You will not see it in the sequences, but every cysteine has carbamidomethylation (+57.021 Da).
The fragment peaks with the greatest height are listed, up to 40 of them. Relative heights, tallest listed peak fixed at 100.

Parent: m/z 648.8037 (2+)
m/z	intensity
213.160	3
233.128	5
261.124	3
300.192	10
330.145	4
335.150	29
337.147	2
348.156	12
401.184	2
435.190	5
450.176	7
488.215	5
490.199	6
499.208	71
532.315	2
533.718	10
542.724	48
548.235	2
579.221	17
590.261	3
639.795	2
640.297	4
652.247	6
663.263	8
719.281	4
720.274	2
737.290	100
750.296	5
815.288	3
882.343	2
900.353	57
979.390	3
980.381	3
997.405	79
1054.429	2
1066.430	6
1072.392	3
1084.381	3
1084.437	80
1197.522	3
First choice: VISPYSAEDCR
Conf.: high
Close rivals: none in contention
Calculated mass: 1295.5816 Da
Mass error: +8.7 ppm
Bond coverage: 8 of 10
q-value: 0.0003
Residues the ladder does not order: S6-A7, C10-R11
Peak annotations:
213.160	3	b2
233.128	5	int. PY-CO
261.124	3	int. PY
300.192	10	b3
330.145	4	int. SPY-H2O
335.150	29	y2
337.147	2	n/a
348.156	12	int. SPY
401.184	2	n/a
435.190	5	int. SPYS
450.176	7	y3
488.215	5	n/a
490.199	6	y8-H2O++
499.208	71	y8++
532.315	2	n/a
533.718	10	y9-H2O++
542.724	48	y9++
548.235	2	int. PYSAE
579.221	17	y4
590.261	3	y10-H2O++
639.795	2	parent-H2O++
640.297	4	n/a
652.247	6	n/a
663.263	8	int. PYSAED
719.281	4	y6-H2O
720.274	2	n/a
737.290	100	y6
750.296	5	n/a
815.288	3	n/a
882.343	2	y7-H2O
900.353	57	y7
979.390	3	y8-H2O
980.381	3	y8-NH3
997.405	79	y8
1054.429	2	n/a
1066.430	6	y9-H2O
1072.392	3	n/a
1084.381	3	n/a
1084.437	80	y9
1197.522	3	y10

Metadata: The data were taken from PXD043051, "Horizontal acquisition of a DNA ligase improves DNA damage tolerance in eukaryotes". The specimen is from Adineta vaga. Enzyme: trypsin. The mass spectrometer was timsTOF Pro.